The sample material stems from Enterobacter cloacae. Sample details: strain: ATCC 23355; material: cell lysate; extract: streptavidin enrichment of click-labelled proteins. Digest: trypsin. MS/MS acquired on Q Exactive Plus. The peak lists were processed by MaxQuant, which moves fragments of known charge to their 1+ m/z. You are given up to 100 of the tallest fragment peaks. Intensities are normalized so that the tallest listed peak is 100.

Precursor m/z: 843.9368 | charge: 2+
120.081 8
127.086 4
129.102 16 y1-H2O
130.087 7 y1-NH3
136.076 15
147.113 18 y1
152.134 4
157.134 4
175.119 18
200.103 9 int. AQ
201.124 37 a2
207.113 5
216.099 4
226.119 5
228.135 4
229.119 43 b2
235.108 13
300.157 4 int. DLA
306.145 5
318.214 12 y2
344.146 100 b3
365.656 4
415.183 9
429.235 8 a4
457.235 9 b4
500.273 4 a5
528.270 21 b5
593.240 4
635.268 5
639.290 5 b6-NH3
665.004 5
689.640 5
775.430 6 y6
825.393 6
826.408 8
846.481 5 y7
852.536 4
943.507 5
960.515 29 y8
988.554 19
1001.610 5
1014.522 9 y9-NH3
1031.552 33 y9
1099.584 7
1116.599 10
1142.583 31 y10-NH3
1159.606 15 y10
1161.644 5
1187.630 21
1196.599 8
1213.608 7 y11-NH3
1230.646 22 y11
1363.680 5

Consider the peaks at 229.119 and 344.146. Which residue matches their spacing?
The difference is 115.027, which corresponds to aspartate (D), residue mass 115.027.

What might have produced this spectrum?
DLDLAQANATDQLK(+43.01)K (fairly confident, 90%)

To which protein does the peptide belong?
ATP synthase subunit b (atpF, A0A144TNG0), residues 53 to 67.

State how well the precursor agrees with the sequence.
A theoretical m/z of 843.9365 puts the error at +0.4 ppm.

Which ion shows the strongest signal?
The annotation at m/z 344.146 is b3, which stands for the first 3 residues (DLD), charge 1+.

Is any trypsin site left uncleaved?
Zero.